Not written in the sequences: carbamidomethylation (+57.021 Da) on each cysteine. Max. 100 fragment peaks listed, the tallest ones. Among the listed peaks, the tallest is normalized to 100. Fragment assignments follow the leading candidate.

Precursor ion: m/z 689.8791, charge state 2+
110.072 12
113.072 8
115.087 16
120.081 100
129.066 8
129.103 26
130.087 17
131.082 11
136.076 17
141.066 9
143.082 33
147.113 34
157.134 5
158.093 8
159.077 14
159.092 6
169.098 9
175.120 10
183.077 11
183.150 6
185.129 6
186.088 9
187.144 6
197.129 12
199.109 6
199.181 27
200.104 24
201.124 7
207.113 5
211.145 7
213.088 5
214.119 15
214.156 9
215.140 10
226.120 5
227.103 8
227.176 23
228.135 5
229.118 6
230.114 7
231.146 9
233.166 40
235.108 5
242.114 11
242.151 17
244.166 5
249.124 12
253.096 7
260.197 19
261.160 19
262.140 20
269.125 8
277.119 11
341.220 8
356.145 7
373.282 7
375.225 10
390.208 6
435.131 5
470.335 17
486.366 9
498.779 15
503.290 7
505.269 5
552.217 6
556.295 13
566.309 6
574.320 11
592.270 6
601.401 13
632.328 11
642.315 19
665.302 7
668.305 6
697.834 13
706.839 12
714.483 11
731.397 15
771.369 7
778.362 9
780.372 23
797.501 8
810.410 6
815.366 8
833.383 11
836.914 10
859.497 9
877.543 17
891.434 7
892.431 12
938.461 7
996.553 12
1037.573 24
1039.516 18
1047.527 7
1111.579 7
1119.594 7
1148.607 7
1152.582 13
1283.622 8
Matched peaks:
115.09	a2
129.10	y1-H2O
130.09	y1-NH3
136.08	Y immonium
143.08	b2
147.11	y1
214.12	b3
260.20	y2
373.28	y3
486.37	y4
505.27	YIDL internal
552.22	CYID internal
574.32	y9-H2O 2+
714.48	y6
778.36	b7
877.54	y7
1037.57	y8
1148.61	y9-NH3
Putative IDs:
* AAAQCYIDLIIK | almost certain, 99%
Formula: C62H103N15O18S; Error: +8.0 ppm; Matched intensity: 23%; Protein match: Coatomer subunit beta (COPB1, P53618); Protein positions: 280-291; Precursor neutral mass: 1377.744 Da; Order not fixed by the main ion series: none

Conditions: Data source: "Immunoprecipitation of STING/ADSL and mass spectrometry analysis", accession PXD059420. Material from Homo sapiens was analysed. The sample: strain: BT-549; material: cells; genotype: Flag-STING expression; treatment: anti-Flag immunoprecipitation. Digestion was done with trypsin. MS/MS on LTQ Orbitrap Elite, fragmentation by HCD.